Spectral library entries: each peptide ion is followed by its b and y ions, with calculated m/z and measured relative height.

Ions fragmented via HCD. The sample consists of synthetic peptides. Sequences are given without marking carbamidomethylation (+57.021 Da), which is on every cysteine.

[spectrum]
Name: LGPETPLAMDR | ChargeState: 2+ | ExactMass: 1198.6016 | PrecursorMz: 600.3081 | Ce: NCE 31
ProductMz | height | Annotation
----- | ----- | -----
171.113 | 3 | b2
175.119 | 8 | y1
268.166 | 2 | b3
290.146 | 3 | y2
351.684 | 6 | y6^2
397.208 | 3 | b4
402.208 | 5 | y7^2
421.186 | 4 | y3
492.223 | 8 | y4
498.256 | 2 | b5
515.255 | 39 | y9^2
543.766 | 6 | y10^2
605.308 | 5 | y5
702.360 | 100 | y6
803.408 | 33 | y7
932.451 | 12 | y8
1029.503 | 5 | y9
1086.525 | 7 | y10

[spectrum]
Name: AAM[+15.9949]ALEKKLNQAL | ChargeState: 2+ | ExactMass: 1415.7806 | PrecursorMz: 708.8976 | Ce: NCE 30
ProductMz | height | Annotation
----- | ----- | -----
132.102 | 14 | y1
143.081 | 19 | b2
203.139 | 14 | y2
290.117 | 100 | b3
331.198 | 14 | y3
361.154 | 100 | b4
445.241 | 10 | y4
474.238 | 43 | b5
543.802 | 14 | b10^2
558.325 | 14 | y5
603.281 | 24 | b6
607.832 | 24 | b11^2
637.860 | 71 | y11^2
643.350 | 48 | b12^2
673.379 | 24 | y12^2
686.420 | 38 | y6
814.515 | 48 | y7
859.471 | 19 | b8
943.557 | 76 | y8
972.555 | 19 | b9
1056.641 | 48 | y9
1086.598 | 10 | b10
1127.678 | 43 | y10

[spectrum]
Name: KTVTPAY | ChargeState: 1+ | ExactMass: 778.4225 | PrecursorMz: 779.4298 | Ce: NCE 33
ProductMz | height | Annotation
----- | ----- | -----
182.081 | 3 | y1
230.150 | 22 | b2
253.118 | 13 | y2
329.218 | 20 | b3
350.171 | 100 | y3
430.266 | 69 | b4
451.219 | 55 | y4
598.356 | 11 | b6

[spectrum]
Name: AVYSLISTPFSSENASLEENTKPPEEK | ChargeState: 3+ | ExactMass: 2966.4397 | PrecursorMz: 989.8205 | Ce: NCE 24
ProductMz | height | Annotation
----- | ----- | -----
147.113 | 4 | y1
171.113 | 7 | b2
334.176 | 9 | b3
421.208 | 11 | b4
502.251 | 3 | y4
534.292 | 24 | b5
599.304 | 53 | y5
647.376 | 18 | b6
901.426 | 4 | y16^2
942.489 | 3 | y8
944.942 | 7 | y17^2
1067.003 | 100 | y19^2
1071.532 | 3 | y9
1117.527 | 34 | y20^2
1161.043 | 83 | y21^2
1200.574 | 9 | y10
1217.585 | 58 | y22^2
1274.127 | 13 | y23^2
1313.658 | 3 | y11
1317.643 | 13 | y24^2
1399.174 | 5 | y25^2
1400.690 | 5 | y12

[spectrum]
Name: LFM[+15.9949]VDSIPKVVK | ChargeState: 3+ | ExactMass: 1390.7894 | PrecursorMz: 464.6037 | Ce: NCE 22
ProductMz | height | Annotation
----- | ----- | -----
147.113 | 4 | y1
173.128 | 2 | y3^2
246.181 | 2 | y2
261.160 | 17 | b2
285.702 | 11 | y5^2
345.250 | 1 | y3
385.760 | 8 | y7^2
408.195 | 4 | b3
443.274 | 14 | y8^2
492.808 | 16 | y9^2
507.264 | 1 | b4
566.326 | 100 | y10^2
570.397 | 27 | y5
573.815 | 2 | b10^2
622.291 | 3 | b5
639.860 | 53 | y11^2
709.323 | 7 | b6
770.513 | 3 | y7
885.540 | 6 | y8
984.609 | 3 | y9

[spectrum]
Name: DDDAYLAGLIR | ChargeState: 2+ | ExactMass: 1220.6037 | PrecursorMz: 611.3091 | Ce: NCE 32
ProductMz | height | Annotation
----- | ----- | -----
175.119 | 12 | y1
231.061 | 31 | b2
288.203 | 6 | y2
346.088 | 57 | b3
401.287 | 3 | y3
417.125 | 36 | b4
458.309 | 43 | y4
529.346 | 84 | y5
580.189 | 12 | b5
642.430 | 100 | y6
693.273 | 3 | b6
805.493 | 93 | y7
876.530 | 24 | y8
991.557 | 25 | y9
1106.584 | 4 | y10

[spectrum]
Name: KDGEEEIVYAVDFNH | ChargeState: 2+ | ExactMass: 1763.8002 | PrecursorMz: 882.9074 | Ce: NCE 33
ProductMz | height | Annotation
----- | ----- | -----
156.077 | 100 | y1
244.129 | 11 | b2
270.120 | 40 | y2
301.151 | 3 | b3
417.188 | 16 | y3
430.193 | 7 | b4
532.215 | 21 | y4
559.236 | 9 | b5
631.283 | 11 | y5
688.278 | 17 | b6
702.321 | 13 | y6
801.362 | 22 | b7
865.384 | 18 | y7
900.431 | 19 | b8
964.452 | 11 | y8
1063.494 | 7 | b9
1134.531 | 7 | b10
1206.579 | 3 | y10
1233.600 | 3 | b11
1348.627 | 3 | b12

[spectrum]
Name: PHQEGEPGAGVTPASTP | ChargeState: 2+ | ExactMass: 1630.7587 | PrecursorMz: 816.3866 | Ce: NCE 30
ProductMz | height | Annotation
----- | ----- | -----
116.071 | 39 | y1
217.118 | 31 | y2
472.240 | 50 | y5
492.220 | 15 | b4
530.246 | 15 | b11^2
580.770 | 38 | b12^2
664.815 | 21 | b14^2
678.284 | 71 | b6
903.396 | 19 | b9
960.417 | 23 | b10
1059.485 | 70 | b11
1160.533 | 100 | b12
1328.623 | 22 | b14

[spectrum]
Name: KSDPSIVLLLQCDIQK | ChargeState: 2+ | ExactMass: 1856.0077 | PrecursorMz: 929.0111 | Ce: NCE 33
ProductMz | height | Annotation
----- | ----- | -----
147.113 | 14 | y1
216.134 | 9 | b2
275.171 | 27 | y2
331.161 | 100 | b3
388.255 | 19 | y3
420.745 | 2 | b8^2
428.214 | 2 | b4
477.287 | 3 | b9^2
503.282 | 12 | y4
515.246 | 8 | b5
533.829 | 2 | b10^2
628.330 | 25 | b6
663.313 | 21 | y5
727.398 | 26 | b7
763.934 | 2 | y13^2
791.372 | 21 | y6
840.483 | 18 | b8
904.456 | 32 | y7
953.567 | 22 | b9
1017.540 | 22 | y8
1066.651 | 11 | b10
1130.624 | 22 | y9
1194.709 | 4 | b11
1229.692 | 16 | y10
1342.776 | 2 | y11
1526.861 | 1 | y13

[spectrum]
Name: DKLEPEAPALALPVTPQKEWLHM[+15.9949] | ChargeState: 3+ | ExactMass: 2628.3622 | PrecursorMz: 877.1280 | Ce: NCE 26
ProductMz | height | Annotation
----- | ----- | -----
166.053 | 11 | y1
244.129 | 22 | b2
357.213 | 22 | b3
486.256 | 89 | b4
532.785 | 22 | b10^2
542.766 | 11 | y8^2
568.303 | 33 | b11^2
593.290 | 11 | y9^2
691.350 | 67 | y11^2
783.388 | 22 | b7
923.998 | 22 | y16^2
951.478 | 11 | b9
1064.562 | 11 | b10
1072.564 | 100 | y19^2
1084.524 | 33 | y8
1135.599 | 33 | b11
1137.085 | 11 | y20^2
1185.572 | 11 | y9
1248.683 | 22 | b12
1381.693 | 22 | y11